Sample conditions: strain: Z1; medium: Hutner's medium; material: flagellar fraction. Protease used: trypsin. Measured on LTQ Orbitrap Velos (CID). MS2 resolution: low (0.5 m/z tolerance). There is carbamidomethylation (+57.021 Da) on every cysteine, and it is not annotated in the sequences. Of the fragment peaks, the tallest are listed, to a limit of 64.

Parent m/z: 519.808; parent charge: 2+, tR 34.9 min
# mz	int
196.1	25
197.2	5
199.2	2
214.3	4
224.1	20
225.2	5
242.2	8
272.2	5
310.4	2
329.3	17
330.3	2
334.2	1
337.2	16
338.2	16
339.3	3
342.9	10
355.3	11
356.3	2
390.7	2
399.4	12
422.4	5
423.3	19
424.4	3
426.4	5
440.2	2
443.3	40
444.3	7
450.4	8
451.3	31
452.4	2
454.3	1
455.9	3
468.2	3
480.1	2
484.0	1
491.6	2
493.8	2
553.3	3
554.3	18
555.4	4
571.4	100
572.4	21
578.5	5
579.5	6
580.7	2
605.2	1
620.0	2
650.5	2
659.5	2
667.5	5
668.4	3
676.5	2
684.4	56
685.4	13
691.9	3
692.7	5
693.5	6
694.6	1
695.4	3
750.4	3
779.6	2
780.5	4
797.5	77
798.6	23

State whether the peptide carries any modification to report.
Negative.

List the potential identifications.
QLLIQNGPR (0.99)

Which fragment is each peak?
y5 571.4, y7 797.5, y6 684.4, y4 443.3, b4-NH3 451.3, y7 M+1 798.6, y5 M+1 572.4, b2-H2O 224.1, y5-NH3 554.3, y3 329.3, b3-H2O 337.2, b3-NH3 338.2, y6 M+1 685.4, y7++ 399.4, b3 355.3, y6++ 342.9, b4-H2O 450.4, b2 242.2, y4 M+1 444.3, b6-NH3 693.5, b5-H2O 578.5, y2 272.2, y5-NH3 M+1 555.4, y7-NH3 780.5, a2 214.3, y8++ 455.9, b7-NH3 750.4, b4 468.2, y5-H2O 553.3, b4-NH3 M+1 452.4, b3 M+1 356.3, b6-NH3 M+1 694.6